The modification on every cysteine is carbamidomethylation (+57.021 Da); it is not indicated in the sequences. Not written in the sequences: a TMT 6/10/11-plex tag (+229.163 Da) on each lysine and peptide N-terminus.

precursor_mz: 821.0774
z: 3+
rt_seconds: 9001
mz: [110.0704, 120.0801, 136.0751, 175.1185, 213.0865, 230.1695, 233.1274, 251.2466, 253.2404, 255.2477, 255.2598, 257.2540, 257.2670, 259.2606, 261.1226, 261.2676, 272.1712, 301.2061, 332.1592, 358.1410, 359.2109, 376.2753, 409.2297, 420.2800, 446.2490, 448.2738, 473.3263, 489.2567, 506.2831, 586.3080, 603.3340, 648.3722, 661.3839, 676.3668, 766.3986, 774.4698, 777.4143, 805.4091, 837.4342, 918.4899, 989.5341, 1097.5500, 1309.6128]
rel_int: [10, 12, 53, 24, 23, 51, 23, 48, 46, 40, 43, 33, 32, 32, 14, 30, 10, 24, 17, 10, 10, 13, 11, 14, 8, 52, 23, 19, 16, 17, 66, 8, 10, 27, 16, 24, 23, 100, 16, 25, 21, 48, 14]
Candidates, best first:
1. AFPMELAYPDPYAYPPPHR - confident
Error: -1.4 ppm
Share of listed intensity explained: 64%
Cleavages seen: 13 of 18
Protein's organism: Mytilus galloprovincialis
Measured neutral mass: 2460.210 Da
Residues the ladder does not order: P3-M4, Y8-D10, P11-Y12, P17-H18
Ions assigned: b5 (805.4091), y5 (603.3340), immonium Y (136.0751), b2 (448.2738), tag ion (230.1695), y9 (1097.5500), b4 (676.3668), b6 (918.4899), b1 (301.2061), y1 (175.1185), a5 (777.4143), internal YP-CO (233.1274), internal PD (213.0865), b7 (989.5341), y4-NH3 (489.2567), y5-NH3 (586.3080), internal AYP (332.1592), y4 (506.2831), y7 (837.4342), y6 (766.3986), internal YP (261.1226), a2 (420.2800), immonium F (120.0801), y3 (409.2297), immonium H (110.0704), internal PME (358.1410), a4 (648.3722)

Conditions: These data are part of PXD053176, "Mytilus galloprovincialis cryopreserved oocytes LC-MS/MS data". Sampled organism(s): Mytilus galloprovincialis. The sample: material: oocytes; multiplexed conditions: seawater control, DMSO 1.5 M, ethylene glycol 1.5 M, each cryoprotectant with flash freezing or monitored slow freezing; fraction: 5. Digestion: trypsin. The instrument was LTQ Orbitrap Elite.